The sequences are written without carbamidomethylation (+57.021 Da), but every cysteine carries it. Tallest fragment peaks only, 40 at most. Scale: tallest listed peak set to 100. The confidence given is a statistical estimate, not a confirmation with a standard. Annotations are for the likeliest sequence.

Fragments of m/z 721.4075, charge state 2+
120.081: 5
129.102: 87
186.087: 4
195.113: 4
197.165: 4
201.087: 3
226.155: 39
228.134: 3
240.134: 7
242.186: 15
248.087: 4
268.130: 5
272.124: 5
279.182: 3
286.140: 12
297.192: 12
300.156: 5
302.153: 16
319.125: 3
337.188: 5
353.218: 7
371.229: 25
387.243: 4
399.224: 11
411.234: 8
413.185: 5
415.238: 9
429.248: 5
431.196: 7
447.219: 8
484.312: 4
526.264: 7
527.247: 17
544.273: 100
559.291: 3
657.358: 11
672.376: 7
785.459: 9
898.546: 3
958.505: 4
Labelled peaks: 248.087 y2+ +ND, 319.125 y3+ +A, 447.219 y4+ +K, 544.273 y5+ +P, 657.358 y6+ +I, 958.505 y9+ +GML, 242.186 b2+ +IK, 371.229 b3+ +E, 484.312 b4+ +L, 672.376 b6+ +GM, 785.459 b7+ +L, 898.546 b8+ +I, 526.264 y5-H2O+, 527.247 y5-NH3+, 353.218 b3-H2O+, 186.087 internal-AN, 226.155 internal-PK, 297.192 internal-PKA, 300.156 internal-ELG, 302.153 internal-LGM, 411.234 internal-PKAN, 415.238 internal-LGML, 431.196 internal-ELGM
Assignment: IKELGMLIPKAND
Probability: 99%
Alternatives: none found
Modified residues: none
Molecular formula: C64H112N16O19S
Error: -0.4 ppm
Observed mass: 1440.800 Da
Order not fixed by the main ion series: I1-K2, G5-M6, N12-D13

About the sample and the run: Conditions of this sample: run type: standard. Frag. method: HCD. Material: synthetic peptides.